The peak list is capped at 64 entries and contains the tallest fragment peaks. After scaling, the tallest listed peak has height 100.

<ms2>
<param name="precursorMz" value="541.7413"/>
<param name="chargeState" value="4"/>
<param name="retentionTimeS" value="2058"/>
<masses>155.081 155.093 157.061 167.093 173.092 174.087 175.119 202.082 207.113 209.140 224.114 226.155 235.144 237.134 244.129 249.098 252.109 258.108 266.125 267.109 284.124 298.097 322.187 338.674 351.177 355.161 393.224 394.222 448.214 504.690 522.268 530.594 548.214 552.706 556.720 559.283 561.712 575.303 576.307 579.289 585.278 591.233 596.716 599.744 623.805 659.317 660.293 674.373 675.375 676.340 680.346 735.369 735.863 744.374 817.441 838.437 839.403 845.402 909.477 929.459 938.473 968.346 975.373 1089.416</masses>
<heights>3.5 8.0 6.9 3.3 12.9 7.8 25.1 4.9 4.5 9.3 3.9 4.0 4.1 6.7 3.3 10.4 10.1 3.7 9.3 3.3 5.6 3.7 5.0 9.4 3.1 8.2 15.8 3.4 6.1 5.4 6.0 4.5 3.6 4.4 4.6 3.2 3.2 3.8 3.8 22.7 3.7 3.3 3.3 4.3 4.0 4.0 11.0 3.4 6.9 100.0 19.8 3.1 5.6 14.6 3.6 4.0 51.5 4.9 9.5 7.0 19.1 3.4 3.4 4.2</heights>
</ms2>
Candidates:
1) NSQC[+57.0215]HNYAGGHVYPGEAFR [near certain, 99%]
Modified residues: carbamidomethylation on C4
Formula: C93H130N30O29S
Theoretical neutral mass: 2162.9341 Da
Error: +0.9 ppm
Matched intensity: 59%
Backbone bonds with an ion: 11 of 18
Measured neutral mass: 2162.936 Da
Order not shown by the fragments: N1-S2, Q3-A8
Peak labels: 155.081: internal PG; 174.087: a2; 175.119: y1; 202.082: b2; 209.140: internal HV-28; 224.114: internal HN-28; 237.134: internal HV; 252.109: internal HN; 258.108: internal GEA; 284.124: internal PGE; 298.097: internal C[+57.0215]H; 322.187: y2; 338.674: y6^2+; 351.177: internal GGHV; 355.161: internal PGEA; 393.224: y3; 522.268: y4; 579.289: y5; 659.317: y6-17; 676.340: y6; 839.403: y7; 938.473: y8; 975.373: b8; 1089.416: b10

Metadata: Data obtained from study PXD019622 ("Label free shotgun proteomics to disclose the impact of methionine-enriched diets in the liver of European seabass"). The specimen is from Dicentrarchus labrax. Sample details: material: liver; time: 85 days of feeding. The peptides come from proteins digested with trypsin. The spectra were recorded on Q Exactive.